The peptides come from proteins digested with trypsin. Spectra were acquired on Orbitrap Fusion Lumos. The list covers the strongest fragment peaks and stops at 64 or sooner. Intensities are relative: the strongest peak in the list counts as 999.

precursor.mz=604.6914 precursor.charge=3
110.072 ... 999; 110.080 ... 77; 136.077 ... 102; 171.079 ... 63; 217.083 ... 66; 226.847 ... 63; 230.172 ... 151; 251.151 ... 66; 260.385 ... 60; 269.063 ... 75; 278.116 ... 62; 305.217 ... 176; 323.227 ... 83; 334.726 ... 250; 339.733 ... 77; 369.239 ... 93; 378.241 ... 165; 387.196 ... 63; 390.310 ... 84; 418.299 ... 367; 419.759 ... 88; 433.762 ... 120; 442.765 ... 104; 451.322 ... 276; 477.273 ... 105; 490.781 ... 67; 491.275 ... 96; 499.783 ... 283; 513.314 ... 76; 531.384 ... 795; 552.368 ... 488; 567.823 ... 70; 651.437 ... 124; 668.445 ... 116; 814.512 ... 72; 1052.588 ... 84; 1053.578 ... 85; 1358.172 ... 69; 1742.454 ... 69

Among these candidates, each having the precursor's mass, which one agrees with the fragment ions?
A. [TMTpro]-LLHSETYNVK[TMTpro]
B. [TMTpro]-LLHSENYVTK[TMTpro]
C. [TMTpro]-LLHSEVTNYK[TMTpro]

[TMTpro]-LLHSENYVTK[TMTpro], choice B.

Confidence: 99%
Peaks accounted for:
imm H	110.072
imm Y	136.077
internal-SE	217.083
internal-LH	251.151
internal-NY	278.116
tag ion	305.217
b3²⁺	334.726
b4-H2O²⁺	369.239
b4²⁺	378.241
a1	390.310
b1	418.299
b5-H2O²⁺	433.762
b5²⁺	442.765
y1	451.322
b6-H2O²⁺	490.781
b6-NH3²⁺	491.275
b6²⁺	499.783
b2	531.384
y2	552.368
y3	651.437
b3	668.445
y4	814.512